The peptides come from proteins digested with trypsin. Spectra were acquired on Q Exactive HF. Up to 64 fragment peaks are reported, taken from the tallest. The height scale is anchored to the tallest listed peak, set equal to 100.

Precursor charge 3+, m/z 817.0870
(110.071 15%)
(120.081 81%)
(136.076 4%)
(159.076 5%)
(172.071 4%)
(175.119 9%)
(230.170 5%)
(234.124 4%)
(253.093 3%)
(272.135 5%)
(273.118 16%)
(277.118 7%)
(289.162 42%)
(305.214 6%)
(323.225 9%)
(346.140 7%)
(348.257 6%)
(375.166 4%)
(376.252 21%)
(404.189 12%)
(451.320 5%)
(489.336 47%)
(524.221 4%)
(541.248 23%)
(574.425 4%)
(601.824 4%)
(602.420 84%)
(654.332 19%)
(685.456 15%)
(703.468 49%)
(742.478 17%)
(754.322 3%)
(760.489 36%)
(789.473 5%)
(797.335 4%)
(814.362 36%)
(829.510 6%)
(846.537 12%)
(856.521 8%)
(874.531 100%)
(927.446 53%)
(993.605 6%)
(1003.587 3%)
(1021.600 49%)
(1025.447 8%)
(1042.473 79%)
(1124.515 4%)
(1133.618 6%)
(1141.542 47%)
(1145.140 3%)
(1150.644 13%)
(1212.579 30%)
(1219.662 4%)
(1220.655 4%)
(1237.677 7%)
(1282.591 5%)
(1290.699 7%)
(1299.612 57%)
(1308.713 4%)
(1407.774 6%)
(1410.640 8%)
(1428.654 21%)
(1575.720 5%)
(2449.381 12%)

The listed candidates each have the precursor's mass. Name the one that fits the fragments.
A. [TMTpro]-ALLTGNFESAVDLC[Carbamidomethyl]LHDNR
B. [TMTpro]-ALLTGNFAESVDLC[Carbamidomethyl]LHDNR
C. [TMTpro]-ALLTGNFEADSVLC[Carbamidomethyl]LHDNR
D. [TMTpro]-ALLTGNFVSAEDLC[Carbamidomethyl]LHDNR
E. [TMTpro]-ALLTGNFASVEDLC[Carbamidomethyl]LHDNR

Pick A, [TMTpro]-ALLTGNFESAVDLC[Carbamidomethyl]LHDNR. b and y ions matched: 24 for A, 20 for B, 18 for C, 18 for D and 18 for E.

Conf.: 99%
Peak labels: 110.071: Imm-H | 120.081: Imm-F | 159.076: TG internal | 172.071: GN internal | 175.119: y1 | 253.093: HD internal | 272.135: y2-NH3 | 273.118: TGN internal | 277.118: FE internal | 289.162: y2 | 305.214: whole tag | 348.257: a1 | 376.252: b1 | 404.189: y3 | 489.336: b2 | 524.221: y4-NH3 | 541.248: y4 | 574.425: a3 | 602.420: b3 | 654.332: y5 | 685.456: b4-H2O | 703.468: b4 | 742.478: b5-H2O | 760.489: b5 | 797.335: y6-NH3 | 814.362: y6 | 846.537: a6 | 856.521: b6-H2O | 874.531: b6 | 927.446: y7 | 993.605: a7 | 1003.587: b7-H2O | 1021.600: b7 | 1025.447: y8-NH3 | 1042.473: y8 | 1124.515: y9-NH3 | 1133.618: b8-NH3 | 1141.542: y9 | 1150.644: b8 | 1212.579: y10 | 1219.662: b9-H2O | 1220.655: b9-NH3 | 1237.677: b9 | 1282.591: y11-NH3 | 1290.699: b10-H2O | 1299.612: y11 | 1308.713: b10 | 1407.774: b11 | 1410.640: y12-H2O | 1428.654: y12 | 1575.720: y13